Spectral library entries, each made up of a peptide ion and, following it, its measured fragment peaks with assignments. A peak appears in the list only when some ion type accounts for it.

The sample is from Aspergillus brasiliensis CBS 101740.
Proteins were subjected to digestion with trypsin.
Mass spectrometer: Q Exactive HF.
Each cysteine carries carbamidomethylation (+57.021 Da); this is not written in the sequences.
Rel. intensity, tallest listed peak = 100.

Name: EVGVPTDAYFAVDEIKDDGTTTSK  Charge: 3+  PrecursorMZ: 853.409
199.108 : 16.7% "int(PT)"
201.123 : 66.6% "a2"
211.107 : 71.9% "b2-H2O"
229.117 : 33.8% "b2"
268.128 : 52.0% "b3-H2O"
286.140 : 88.2% "b3"
314.134 : 45.2% "int(PTD)"
357.213 : 41.7% "int(IKD)"
385.167 : 57.8% "int(PTDA)"
436.240 : 20.6% "y4"
548.232 : 32.3% "int(PTDAY)"
594.304 : 26.4% "y6"
695.297 : 21.1% "int(PTDAYF)"
709.331 : 30.6% "y7"
740.365 : 12.1% "y14(2+)"
813.880 : 17.3% "y15(2+)"
824.367 : 21.5% "y8"
952.451 : 34.2% "y9"
988.452 : 14.2% "y18(2+)"
988.952 : 22.8% "y18(2+)+i"
1030.461 : 18.0% "y19-NH3(2+)"
1038.980 : 17.4% "y19(2+)"
1065.528 : 17.1% "y10"
1087.509 : 100.0% "y20(2+)"
1194.561 : 27.1% "y11"
1309.598 : 46.4% "y12"
1479.703 : 48.1% "y14"
1626.770 : 44.1% "y15"
1789.811 : 18.0% "y16"
Reliability: 99%

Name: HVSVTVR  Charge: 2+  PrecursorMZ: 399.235
72.082 : 33.3% "imm(V)"
110.071 : 100.0% "imm(H)"
159.113 : 88.5% "int(VS-CO)"
175.119 : 35.8% "y1"
187.109 : 10.4% "int(VS)"
209.139 : 27.2% "a2"
237.135 : 27.1% "b2"
306.151 : 11.4% "b3-H2O"
324.165 : 22.1% "b3"
375.234 : 52.5% "y3"
474.300 : 75.7% "y4"
Reliability: 85%

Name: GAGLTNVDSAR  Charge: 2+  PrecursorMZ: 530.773
86.097 : 60.1% "imm(L/I)"
101.071 : 17.8% "a2"
129.066 : 21.6% "b2"
143.118 : 20.8% "int(GL-CO)"
171.112 : 8.3% "int(GL)"
175.119 : 16.6% "y1"
186.087 : 35.2% "b3"
216.097 : 8.2% "int(TN)"
316.161 : 5.2% "y3-NH3"
333.188 : 31.1% "y3"
448.214 : 32.4% "y4"
457.737 : 7.4% "y9-H2O(2+)"
547.285 : 23.1% "y5"
644.302 : 4.3% "y6-NH3"
661.326 : 47.0% "y6"
744.357 : 4.0% "y7-H2O"
762.373 : 100.0% "y7"
932.473 : 15.6% "y9"
Reliability: 99%

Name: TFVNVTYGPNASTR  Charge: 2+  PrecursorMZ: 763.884
120.081 : 6.3% "imm(F)"
175.119 : 6.4% "y1"
186.124 : 7.3% "int(VN-CO)"
214.118 : 19.0% "int(VN)"
221.128 : 57.5% "a2"
249.123 : 55.7% "b2"
276.169 : 4.2% "y2"
313.187 : 6.5% "int(VNV)"
330.180 : 5.1% "b3-H2O"
348.191 : 8.2% "b3"
361.189 : 6.4% "int(FVN)"
363.201 : 3.9% "y3"
417.212 : 4.0% "y4-NH3"
434.239 : 4.5% "y4"
462.235 : 8.7% "b4"
544.273 : 4.5% "b5-NH3"
561.303 : 6.5% "b5"
645.330 : 22.5% "y6"
702.349 : 52.4% "y7"
865.410 : 47.9% "y8"
949.429 : 4.1% "y9-NH3"
966.462 : 100.0% "y9"
1065.531 : 22.9% "y10"
1162.551 : 4.4% "y11-NH3"
1179.574 : 40.1% "y11"
1278.649 : 12.2% "y12"
Reliability: 99%

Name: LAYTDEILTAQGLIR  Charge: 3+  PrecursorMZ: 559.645
136.076 : 71.8% "imm(Y)"
157.133 : 47.9% "a2"
171.112 : 40.0% "int(GL)"
175.119 : 61.5% "y1"
185.129 : 26.8% "b2"
458.305 : 50.1% "y4"
586.366 : 45.0% "y5"
657.402 : 51.1% "y6"
758.450 : 100.0% "y7"
853.528 : 27.5% "y8-H2O"
871.538 : 31.3% "y8"
Reliability: 99%